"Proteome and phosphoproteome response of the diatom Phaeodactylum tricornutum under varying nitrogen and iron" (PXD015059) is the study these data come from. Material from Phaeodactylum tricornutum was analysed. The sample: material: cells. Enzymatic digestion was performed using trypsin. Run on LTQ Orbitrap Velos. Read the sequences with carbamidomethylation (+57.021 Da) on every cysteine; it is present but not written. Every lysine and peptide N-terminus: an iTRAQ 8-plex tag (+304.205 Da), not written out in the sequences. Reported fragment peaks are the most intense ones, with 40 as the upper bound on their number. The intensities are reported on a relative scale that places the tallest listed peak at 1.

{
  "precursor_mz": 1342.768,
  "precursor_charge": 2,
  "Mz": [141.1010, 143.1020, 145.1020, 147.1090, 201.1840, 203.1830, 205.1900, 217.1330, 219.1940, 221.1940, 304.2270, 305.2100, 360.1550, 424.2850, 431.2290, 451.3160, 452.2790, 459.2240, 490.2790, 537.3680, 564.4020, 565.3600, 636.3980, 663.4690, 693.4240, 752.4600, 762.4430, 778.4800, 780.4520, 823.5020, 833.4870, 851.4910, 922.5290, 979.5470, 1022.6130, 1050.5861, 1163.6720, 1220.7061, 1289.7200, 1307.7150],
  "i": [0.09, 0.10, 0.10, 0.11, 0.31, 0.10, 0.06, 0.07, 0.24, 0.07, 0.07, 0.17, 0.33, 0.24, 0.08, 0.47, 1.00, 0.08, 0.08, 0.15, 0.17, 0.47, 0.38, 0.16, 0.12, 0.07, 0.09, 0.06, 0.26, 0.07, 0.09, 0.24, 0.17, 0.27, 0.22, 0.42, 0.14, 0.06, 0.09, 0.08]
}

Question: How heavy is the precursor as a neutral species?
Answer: In daltons, 2683.521, from (m/z − 1.00728) × 2.

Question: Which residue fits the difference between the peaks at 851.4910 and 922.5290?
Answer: The step is 71.0380; alanine (A) has residue mass 71.0371 and matches it.

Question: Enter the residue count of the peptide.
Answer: Its length is 22 residues.

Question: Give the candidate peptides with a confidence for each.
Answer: FLAGSAAGAIGSIAGNPFDVLK, very high, 99%

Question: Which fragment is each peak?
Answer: b1 452.2790; b2 565.3600; y1 451.3160; b9 1050.5861; b3 636.3980; internal PFD 360.1550; b8 979.5470; b5 780.4520; a1 424.2850; b6 851.4910; y6 1022.6130; y2 564.4020; intact tag 305.2100; b7 922.5290; y3 663.4690; a2 537.3680; b10 1163.6720; b4 693.4240; b6-H2O 833.4870; b12-H2O 1289.7200; b5-H2O 762.4430; internal PFDV 459.2240; b12 1307.7150; a5 752.4600; b11 1220.7061

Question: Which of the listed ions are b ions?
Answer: b1, b2, b3, b4, b5, b6, b7, b8, b9, b10, b11 and b12.

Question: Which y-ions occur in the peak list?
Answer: y1, y2, y3 and y6.

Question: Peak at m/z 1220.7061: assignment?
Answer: m/z 1220.7061 is labelled b11, which refers to the first 11 residues (FLAGSAAGAIG), charge 1+.